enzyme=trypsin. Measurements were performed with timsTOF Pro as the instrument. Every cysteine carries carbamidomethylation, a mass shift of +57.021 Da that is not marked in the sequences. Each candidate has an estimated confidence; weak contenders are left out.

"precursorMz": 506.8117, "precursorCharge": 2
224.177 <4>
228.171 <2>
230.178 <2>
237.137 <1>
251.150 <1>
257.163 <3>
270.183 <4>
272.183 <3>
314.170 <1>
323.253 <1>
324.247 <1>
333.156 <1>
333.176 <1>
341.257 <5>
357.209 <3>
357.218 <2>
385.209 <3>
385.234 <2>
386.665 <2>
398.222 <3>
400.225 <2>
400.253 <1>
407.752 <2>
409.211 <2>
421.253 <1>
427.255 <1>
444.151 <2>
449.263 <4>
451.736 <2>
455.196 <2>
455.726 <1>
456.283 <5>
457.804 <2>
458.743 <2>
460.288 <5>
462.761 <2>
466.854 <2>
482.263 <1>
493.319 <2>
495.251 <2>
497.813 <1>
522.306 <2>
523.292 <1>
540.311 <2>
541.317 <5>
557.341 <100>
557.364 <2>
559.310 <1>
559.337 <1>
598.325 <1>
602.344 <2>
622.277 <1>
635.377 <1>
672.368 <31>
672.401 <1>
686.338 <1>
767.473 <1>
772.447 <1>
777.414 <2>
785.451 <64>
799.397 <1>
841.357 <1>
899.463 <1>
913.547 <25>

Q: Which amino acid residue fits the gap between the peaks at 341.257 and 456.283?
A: The match is aspartate (D): gap 115.026, residue mass 115.027.

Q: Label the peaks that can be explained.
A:
m/z 460.288: y4
m/z 557.341: y5
m/z 672.368: y6
m/z 785.451: y7
m/z 913.547: y8
m/z 228.171: b2
m/z 341.257: b3
m/z 456.283: b4
m/z 257.163: y2-NH3
m/z 540.311: y5-NH3

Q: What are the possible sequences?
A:
1. VKIDPSVVR - very strong

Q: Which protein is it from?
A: Histidine--tRNA ligase (hisS, Q579Q8), residues 292 to 300.

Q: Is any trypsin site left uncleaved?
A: 1, after K2.